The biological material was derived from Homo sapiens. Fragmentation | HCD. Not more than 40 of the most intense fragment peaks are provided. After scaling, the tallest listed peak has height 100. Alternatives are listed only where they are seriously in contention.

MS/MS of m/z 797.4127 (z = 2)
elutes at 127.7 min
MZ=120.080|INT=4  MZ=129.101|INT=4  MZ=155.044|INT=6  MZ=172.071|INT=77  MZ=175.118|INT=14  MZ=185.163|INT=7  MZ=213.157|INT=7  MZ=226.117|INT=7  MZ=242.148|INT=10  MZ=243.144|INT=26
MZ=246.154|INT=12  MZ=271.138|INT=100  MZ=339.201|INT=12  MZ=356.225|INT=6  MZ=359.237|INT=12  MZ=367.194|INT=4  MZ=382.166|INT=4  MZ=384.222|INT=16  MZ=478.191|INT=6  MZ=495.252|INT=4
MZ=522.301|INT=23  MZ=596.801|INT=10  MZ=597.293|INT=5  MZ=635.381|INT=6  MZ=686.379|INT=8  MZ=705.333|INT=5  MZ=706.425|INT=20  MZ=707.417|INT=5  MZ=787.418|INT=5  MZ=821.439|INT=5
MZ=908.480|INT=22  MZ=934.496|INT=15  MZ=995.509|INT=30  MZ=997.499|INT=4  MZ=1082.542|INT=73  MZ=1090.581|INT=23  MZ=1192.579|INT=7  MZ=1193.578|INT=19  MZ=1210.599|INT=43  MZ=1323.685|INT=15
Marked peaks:
  175.118 y1 +R
  246.154 y2 +A
  359.237 y3 +L
  522.301 y4 +Y
  635.381 y5 +I
  706.425 y6 +A
  821.439 y7 +D
  908.480 y8 +S
  995.509 y9 +S
  1082.542 y10 +S
  1210.599 y11 +Q
  1323.685 y12 +L
  172.071 b2 +GN
  271.138 b3 +V
  384.222 b4 +L
  1192.579 y11-H2O
  1193.578 y11-NH3
  596.801 y11-H2O^2+
  597.293 y11-NH3^2+
  155.044 b2-NH3
  367.194 b4-NH3
  495.252 b5-NH3
  243.144 a3
  356.225 a4
  185.163 int. VL-CO
  213.157 int. VL
  242.148 int. LQ
Top candidate: GNVLQSSSDAIYLAR (prob. 99%)
PTMs: none
Chemical formula: C68H112N20O24
Mass error: -3.1 ppm
Matched intensity: 85%
Cleavages seen: 13 of 14
Taxon: Homo sapiens
Residues the ladder does not order: G1-N2